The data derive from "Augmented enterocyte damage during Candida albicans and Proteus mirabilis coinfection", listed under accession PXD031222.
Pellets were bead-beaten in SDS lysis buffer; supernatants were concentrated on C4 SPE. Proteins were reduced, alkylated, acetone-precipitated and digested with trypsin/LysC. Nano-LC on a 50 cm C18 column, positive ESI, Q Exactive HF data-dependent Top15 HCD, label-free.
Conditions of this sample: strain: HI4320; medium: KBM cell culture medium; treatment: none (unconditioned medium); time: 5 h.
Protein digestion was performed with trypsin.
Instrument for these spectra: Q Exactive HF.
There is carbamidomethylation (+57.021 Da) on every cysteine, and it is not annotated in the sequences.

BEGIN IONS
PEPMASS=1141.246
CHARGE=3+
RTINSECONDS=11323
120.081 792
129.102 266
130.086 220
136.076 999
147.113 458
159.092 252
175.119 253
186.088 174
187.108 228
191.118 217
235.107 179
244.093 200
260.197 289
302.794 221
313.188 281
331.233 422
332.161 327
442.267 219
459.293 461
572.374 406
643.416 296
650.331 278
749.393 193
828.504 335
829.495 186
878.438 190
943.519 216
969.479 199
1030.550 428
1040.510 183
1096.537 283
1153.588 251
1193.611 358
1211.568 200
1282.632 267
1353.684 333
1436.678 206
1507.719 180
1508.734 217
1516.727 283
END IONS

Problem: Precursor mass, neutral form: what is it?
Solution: Using (m/z − 1.00728) × 3, the mass is 3420.716 Da.

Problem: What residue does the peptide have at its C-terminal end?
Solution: Lysine, K.

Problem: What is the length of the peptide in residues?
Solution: Peptide length = 33 residues.

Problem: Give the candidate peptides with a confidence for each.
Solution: AFGGLDAVTHALEAYVSVLANEYSDGQALQALK
P(correct): 99%

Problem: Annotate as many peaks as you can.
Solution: 120.081 is imm F, 129.102 is y1-H2O, 130.086 is y1-NH3, 136.076 is imm Y, 147.113 is y1, 186.088 is internal AN, 187.108 is internal VS, 191.118 is a2, 235.107 is internal AY, 244.093 is internal NE, 260.197 is y2, 313.188 is internal QAL, 331.233 is y3, 442.267 is y4-NH3, 459.293 is y4, 572.374 is y5, 643.416 is y6, 828.504 is y8, 943.519 is y9, 969.479 is b10, 1030.550 is y10, 1040.510 is b11, 1153.588 is b12, 1193.611 is y11, 1282.632 is b13, 1353.684 is b14, 1436.678 is y13, 1507.719 is y14, 1508.734 is y14 M+1, 1516.727 is b15